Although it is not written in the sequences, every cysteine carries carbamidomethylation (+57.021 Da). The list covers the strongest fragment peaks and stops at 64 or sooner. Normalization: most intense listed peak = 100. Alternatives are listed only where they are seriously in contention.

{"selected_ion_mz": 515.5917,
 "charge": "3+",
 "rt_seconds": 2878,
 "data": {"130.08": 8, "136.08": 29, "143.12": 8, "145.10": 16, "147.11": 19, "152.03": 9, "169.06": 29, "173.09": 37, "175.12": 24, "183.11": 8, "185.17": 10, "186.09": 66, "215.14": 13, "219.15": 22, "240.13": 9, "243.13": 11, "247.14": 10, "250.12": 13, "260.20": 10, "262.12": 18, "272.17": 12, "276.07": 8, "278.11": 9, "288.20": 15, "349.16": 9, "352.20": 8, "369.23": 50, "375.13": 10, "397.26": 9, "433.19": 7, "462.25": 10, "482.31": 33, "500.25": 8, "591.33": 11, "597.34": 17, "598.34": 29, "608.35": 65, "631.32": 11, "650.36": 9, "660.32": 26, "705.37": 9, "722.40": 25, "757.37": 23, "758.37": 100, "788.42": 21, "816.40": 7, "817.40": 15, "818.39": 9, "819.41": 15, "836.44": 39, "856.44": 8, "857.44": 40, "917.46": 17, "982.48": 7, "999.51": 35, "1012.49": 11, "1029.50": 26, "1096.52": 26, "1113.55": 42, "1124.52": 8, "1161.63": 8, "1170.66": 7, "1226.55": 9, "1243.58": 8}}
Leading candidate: GQVFNYNNPNHLK
Estimated confidence: 99%
Modified residues: none | Elemental formula: C69H101N21O20 | Precursor mass error: +0.1 ppm | Cleavages seen: 9 of 12 | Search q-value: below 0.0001 | Order taken from the database: G1-Q2, V3-F4, P9-N10
Ions assigned: 136.08 [immonium Y] | 147.11 [y1] | 169.06 [b2-NH3] | 186.09 [b2] | 260.20 [y2] | 349.16 [PNH internal] | 397.26 [y3] | 462.25 [PNHL internal] | 500.25 [y8²⁺] | 591.33 [y5-NH3] | 608.35 [y5] | 705.37 [y6-NH3] | 722.40 [y6] | 819.41 [y7-NH3] | 836.44 [y7] | 982.48 [y8-NH3] | 999.51 [y8] | 1096.52 [y9-NH3] | 1113.55 [y9] | 1243.58 [y10-NH3]

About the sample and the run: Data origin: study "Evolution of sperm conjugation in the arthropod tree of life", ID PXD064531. Sample details: organism: Cuerna striata; material: spermatostyles (pooled from several males); extract: SDS-PAGE gel slice, in-gel tryptic digest; fraction: gel slice 3. Protease used: trypsin. The instrument was Orbitrap Fusion Lumos.